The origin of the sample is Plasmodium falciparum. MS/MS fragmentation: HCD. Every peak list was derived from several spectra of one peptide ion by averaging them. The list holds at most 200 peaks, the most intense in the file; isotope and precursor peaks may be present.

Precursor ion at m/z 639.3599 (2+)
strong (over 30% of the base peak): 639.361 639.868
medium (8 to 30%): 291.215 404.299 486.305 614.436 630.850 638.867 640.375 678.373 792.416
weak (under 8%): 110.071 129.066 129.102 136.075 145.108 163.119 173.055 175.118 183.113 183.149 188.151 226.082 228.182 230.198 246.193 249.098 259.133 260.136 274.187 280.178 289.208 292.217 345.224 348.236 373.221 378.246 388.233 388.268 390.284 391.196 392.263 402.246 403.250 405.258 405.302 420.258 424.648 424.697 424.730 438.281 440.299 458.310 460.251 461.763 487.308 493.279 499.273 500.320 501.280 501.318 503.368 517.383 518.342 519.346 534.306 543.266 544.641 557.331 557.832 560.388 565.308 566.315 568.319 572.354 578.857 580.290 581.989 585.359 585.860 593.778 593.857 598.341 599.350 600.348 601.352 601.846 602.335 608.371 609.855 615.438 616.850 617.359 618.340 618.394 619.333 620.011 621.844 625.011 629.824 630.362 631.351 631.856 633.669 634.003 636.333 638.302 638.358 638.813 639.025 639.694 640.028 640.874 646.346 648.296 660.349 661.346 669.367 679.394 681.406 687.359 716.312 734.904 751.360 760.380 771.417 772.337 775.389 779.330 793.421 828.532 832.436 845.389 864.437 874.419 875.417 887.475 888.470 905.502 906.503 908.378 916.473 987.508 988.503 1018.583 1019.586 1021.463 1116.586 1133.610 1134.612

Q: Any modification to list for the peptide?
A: Yes, it bears an iTRAQ 4-plex tag on the N-terminus, carbamidomethylation on C5 and an iTRAQ 4-plex tag on K8.

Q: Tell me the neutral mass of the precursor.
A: 1276.705 Da, from (m/z − 1.00728) × 2.

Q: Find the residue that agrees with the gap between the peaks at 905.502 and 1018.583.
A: The gap amounts to 113.081; the matching residue is leucine or isoleucine (L/I) at residue mass 113.084.

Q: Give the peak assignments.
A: intact tag at 145.108; b1 at 260.136; y1-NH3 at 274.187; y1 at 291.215; y1+i at 292.217; a2 at 345.224; b2 at 373.221; y2 at 404.299; y2+i at 405.302; a3 at 458.310; b3 at 486.305; b3+i at 487.308; y7-NH3(2+) at 501.280; y3 at 518.342; y3+i at 519.346; a4 at 572.354; b4 at 600.348; b4+i at 601.352; precursor-NH3(2+) at 630.850; precursor-NH3(2+)+i at 631.351; precursor-NH3(2+)+2i at 631.856; precursor(2+) at 639.361; precursor(2+)+i at 639.868; precursor(2+)+2i at 640.375; precursor(2+)+3i at 640.874; y4-NH3 at 661.346; y4 at 678.373; b5 at 760.380; y5-NH3 at 775.389; y5 at 792.416; y5+i at 793.421; b6 at 874.419; b6+i at 875.417; y6-NH3 at 888.470; y6 at 905.502; y6+i at 906.503; b7 at 987.508; b7+i at 988.503; y7 at 1018.583; y7+i at 1019.586

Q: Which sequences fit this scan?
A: [+144.1021]-DLLNC[+57.0215]NIK[+144.1021]
Certainty: 99%